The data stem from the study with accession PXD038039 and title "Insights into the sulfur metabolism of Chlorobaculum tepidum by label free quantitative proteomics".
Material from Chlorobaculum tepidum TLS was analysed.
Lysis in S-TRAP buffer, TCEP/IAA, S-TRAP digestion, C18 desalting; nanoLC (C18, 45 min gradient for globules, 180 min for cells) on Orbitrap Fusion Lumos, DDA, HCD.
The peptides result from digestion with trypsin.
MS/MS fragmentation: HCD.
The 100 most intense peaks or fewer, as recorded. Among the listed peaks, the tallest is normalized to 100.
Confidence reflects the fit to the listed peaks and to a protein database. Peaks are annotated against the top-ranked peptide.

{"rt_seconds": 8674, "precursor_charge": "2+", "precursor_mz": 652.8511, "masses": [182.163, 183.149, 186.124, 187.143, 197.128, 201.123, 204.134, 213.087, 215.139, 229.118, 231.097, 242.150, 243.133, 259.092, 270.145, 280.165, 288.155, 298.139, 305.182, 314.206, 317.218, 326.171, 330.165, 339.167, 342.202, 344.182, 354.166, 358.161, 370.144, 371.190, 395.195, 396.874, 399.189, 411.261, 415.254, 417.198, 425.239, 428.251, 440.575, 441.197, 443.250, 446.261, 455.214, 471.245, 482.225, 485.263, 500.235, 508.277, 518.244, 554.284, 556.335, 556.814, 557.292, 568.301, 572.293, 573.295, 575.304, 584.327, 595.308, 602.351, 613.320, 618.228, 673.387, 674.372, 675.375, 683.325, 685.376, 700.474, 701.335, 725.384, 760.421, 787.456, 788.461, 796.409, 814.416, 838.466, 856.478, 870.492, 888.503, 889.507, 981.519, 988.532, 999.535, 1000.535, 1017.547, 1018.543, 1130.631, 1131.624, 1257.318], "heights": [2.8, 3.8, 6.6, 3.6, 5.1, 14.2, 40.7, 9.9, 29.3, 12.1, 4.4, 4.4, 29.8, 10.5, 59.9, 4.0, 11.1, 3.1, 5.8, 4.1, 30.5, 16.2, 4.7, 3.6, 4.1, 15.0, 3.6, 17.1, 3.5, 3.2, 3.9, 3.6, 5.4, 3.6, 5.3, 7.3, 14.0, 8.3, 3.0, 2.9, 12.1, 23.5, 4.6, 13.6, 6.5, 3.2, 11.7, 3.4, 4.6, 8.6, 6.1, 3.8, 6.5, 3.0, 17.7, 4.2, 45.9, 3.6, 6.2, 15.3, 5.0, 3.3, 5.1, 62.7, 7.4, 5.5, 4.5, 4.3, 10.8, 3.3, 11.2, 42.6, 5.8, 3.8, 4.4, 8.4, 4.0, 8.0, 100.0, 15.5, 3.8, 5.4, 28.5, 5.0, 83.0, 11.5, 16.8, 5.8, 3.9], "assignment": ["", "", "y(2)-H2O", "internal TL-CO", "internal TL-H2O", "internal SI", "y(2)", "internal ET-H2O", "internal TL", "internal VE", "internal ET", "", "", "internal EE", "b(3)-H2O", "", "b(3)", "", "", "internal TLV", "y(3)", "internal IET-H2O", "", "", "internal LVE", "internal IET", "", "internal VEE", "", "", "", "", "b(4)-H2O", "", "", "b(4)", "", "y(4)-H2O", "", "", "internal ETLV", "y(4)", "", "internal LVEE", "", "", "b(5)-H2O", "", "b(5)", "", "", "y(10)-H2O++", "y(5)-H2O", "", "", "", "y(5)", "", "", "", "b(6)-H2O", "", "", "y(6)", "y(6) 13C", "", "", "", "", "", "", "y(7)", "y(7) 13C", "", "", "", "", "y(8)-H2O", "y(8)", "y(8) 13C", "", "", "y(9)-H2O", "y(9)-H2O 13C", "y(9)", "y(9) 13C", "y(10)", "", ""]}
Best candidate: SSIETLVEEIGK
Estimated confidence: 0.99
Precursor error: +0.4 ppm; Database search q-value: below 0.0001; From protein: Large ribosomal subunit protein bL12 (rplL, Q8KG16); Residues: 2-13; Taxon: Chlorobaculum tepidum; Precursor neutral mass: 1303.688 Da; Residues whose order the peaks leave open: G11-K12
Looks chimeric with: ELSKVEGLLDLSAPTVTGK (3+), giving b(2) 243.13, y(3) 305.18, b(3) 330.17, y(6) 602.35, y(7) 673.39, y(8) 760.42, b(8) 856.48, y(10) 988.53